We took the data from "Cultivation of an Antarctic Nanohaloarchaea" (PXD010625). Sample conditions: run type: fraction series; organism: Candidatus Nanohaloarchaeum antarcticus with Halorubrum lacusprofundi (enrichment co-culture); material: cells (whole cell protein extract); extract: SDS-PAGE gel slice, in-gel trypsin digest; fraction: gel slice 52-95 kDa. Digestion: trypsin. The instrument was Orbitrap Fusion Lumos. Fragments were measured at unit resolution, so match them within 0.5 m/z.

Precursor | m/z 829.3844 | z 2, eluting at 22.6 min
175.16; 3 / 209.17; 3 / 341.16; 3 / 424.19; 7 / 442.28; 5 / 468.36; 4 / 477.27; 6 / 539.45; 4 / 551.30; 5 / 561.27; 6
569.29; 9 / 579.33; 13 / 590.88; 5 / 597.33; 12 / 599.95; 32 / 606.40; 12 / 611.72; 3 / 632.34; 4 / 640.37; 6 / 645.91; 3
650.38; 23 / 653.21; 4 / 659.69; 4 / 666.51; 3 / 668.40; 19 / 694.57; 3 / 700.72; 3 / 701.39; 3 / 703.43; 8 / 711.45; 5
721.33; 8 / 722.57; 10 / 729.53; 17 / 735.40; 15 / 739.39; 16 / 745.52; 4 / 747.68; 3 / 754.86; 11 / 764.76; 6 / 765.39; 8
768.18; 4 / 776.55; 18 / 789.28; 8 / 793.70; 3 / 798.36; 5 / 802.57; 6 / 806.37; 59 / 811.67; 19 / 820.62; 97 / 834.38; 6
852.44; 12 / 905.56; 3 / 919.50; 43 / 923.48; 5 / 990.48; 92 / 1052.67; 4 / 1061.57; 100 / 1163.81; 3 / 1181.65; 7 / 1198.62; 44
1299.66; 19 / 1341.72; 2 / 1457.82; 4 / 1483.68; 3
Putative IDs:
1. EAGTTHAAIAEEC(+57.02)AAR	99%
Mods: carbamidomethylation on C13 | Calculated monoisotopic mass: 1656.7526 Da | Order not fixed by the main ion series: E1-A2, G3-T4
Annotated peaks:
- y1, 175.16
- y4, 477.27
- y5, 606.40
- y6, 735.40
- y7, 806.37
- y8, 919.50
- y9, 990.48
- y10, 1061.57
- y11, 1198.62
- y11^2+, 599.95
- y12, 1299.66
- y14, 1457.82
- y14^2+, 729.53
- b6, 597.33
- b7, 668.40
- b8, 739.39
- b9, 852.44
- b10, 923.48
- b11, 1052.67
- b13, 1341.72
- b15, 1483.68
- y7-NH3, 789.28
- b4-H2O, 341.16
- b5-H2O, 442.28
- b6-H2O, 579.33
- b7-H2O, 650.38
- b8-H2O, 721.33
- b9-H2O, 834.38
- b10-H2O, 905.56
- a6, 569.29
- a7, 640.37
- a8, 711.45
- prec-H2O^2+, 820.62